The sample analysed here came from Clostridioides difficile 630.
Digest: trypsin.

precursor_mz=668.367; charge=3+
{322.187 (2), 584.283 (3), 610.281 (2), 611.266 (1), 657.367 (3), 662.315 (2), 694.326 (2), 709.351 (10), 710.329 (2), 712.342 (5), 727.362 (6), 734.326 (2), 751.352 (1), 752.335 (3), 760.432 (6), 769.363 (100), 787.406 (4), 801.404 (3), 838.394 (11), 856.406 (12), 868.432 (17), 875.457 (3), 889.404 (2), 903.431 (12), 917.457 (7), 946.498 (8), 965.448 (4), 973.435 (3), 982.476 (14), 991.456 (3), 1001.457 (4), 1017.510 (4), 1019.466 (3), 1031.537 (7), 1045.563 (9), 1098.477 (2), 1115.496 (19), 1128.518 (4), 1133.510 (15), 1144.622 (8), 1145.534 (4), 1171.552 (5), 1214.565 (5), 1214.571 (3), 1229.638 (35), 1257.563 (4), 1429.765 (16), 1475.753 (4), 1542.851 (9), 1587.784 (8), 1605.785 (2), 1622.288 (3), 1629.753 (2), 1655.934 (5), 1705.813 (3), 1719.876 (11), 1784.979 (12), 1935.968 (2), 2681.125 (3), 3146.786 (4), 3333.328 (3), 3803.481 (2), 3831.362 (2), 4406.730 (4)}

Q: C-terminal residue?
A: Arginine, R.

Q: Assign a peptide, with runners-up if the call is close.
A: {"FAELLGEVVVADTKENLR": "99%"}

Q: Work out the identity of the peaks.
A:
mz,ion
1429.77,y13
1784.98,y16
1542.85,y14
1045.56,y9
946.50,y8
760.43,y6
1655.93,y15
875.46,y7

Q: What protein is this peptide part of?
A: Rubrerythrin (CD630_15240, Q18C45), residues 108 to 125 (shared; other genes: 1).

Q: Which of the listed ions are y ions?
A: y6, y7, y8, y9, y13, y14, y15 and y16.